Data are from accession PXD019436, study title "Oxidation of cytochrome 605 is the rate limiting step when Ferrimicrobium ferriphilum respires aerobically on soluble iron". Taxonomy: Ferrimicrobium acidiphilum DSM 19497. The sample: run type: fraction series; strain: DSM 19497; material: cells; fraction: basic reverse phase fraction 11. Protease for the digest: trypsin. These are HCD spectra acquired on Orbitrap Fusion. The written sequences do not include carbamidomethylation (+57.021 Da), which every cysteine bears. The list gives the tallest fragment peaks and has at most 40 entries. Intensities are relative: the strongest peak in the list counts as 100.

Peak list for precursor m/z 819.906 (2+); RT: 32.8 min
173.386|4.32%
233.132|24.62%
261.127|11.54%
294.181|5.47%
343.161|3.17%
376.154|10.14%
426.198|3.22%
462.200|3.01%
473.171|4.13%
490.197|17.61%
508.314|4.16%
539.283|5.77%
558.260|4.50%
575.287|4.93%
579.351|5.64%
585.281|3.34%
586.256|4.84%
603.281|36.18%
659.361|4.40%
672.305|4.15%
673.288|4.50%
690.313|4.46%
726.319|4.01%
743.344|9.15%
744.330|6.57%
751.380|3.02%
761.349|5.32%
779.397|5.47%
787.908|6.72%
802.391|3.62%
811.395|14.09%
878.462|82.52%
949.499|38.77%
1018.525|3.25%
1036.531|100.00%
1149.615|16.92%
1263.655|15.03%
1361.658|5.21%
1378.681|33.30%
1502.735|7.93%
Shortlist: {"M(ox)IDNLSAPSDATLFK": "99%"}
Mods: oxidation on M1 | Monoisotopic mass: 1637.7971 Da | Intensity explained: 92% | Cleavages seen: 9 of 14 | Termini: one end was not made by the enzyme | Stretches of unproven order: M1-I2, P8-D10, T12-L13, F14-K15
Peaks accounted for:
a2+ 233.13
b2+ 261.13
y2+ 294.18
int(IDN) 343.16
b3+ 376.15
b4-CH4SO+ 426.20
a4+ 462.20
b4-NH3+ 473.17
b4+ 490.20
y4+ 508.31
b5-CH4SO+ 539.28
a5+ 575.29
y5+ 579.35
b5-NH3+ 586.26
b5+ 603.28
b6-H2O+ 672.31
b6-NH3+ 673.29
b6+ 690.31
b7-H2O+ 743.34
b7-NH3+ 744.33
b7+ 761.35
precursor-CH4SO++ 787.91
precursor-NH3++ 811.40
y8+ 878.46
y9+ 949.50
y10-H2O+ 1018.53
y10+ 1036.53
y11+ 1149.62
y12+ 1263.66
y13-NH3+ 1361.66
y13+ 1378.68